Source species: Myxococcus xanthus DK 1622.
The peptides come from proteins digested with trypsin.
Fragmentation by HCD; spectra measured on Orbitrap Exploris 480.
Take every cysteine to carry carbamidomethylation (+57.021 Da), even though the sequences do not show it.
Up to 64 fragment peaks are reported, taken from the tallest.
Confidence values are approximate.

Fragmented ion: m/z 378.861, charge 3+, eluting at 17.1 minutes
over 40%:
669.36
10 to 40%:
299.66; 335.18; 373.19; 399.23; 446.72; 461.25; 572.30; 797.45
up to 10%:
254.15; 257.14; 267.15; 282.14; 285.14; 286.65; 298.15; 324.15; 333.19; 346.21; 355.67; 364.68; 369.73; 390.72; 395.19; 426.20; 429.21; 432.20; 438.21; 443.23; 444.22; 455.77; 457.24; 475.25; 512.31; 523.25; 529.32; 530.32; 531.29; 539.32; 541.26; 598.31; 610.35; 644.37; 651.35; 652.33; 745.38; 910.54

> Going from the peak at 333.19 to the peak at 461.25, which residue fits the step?
Taking the difference yields 128.06, in agreement with glutamine (Q), residue mass 128.06.

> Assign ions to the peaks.
  333.19 y3 +SAR
  461.25 y4 +Q
  598.31 y5 +H
  299.66 y5++
  745.38 y6 +F
  373.19 y6++
  446.72 y7++ +F
  298.15 y7+++
  443.23 y4-H2O
  444.22 y4-NH3
  364.68 y6-NH3++
  438.21 y7-NH3++
  432.20 FFH internal

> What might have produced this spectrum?
EIFFHQSAR 99%
Likely co-fragmented peptide: LIIKPPEAQK, 3+, precursor 379.57. Ions: y3 346.21, y5 572.30, y6 669.36, y7 797.45, y8 910.54